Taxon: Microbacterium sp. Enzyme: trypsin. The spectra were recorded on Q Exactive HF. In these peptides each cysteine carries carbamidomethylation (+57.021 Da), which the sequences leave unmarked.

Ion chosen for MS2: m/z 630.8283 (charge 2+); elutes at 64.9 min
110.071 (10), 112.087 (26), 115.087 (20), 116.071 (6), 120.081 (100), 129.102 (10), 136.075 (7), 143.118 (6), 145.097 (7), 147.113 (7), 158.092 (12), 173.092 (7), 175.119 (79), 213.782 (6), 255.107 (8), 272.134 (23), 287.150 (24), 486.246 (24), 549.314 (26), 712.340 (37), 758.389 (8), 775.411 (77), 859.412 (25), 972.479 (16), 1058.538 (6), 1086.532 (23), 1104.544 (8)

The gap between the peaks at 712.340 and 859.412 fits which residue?
Measured gap 147.072 versus residue mass 147.068: a match to phenylalanine (F).

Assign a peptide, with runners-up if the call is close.
* [Gln->pyro-Glu]-QAFRPEFLNR: 99%

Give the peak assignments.
imm F = 120.081; y1 = 175.119; y6 = 775.411; b6 = 712.340; imm R-NH3 = 112.087; y4 = 549.314; b7 = 859.412; b4 = 486.246; y2-NH3 = 272.134; b9 = 1086.532; y1-NH3 = 158.092; y6-NH3 = 758.389; a9 = 1058.538

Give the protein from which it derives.
AAA domain-containing protein (F6W70_00990, A0AAD3ZYJ2, Microbacterium maritypicum), residues 604 to 613 (shared; other genes: 1).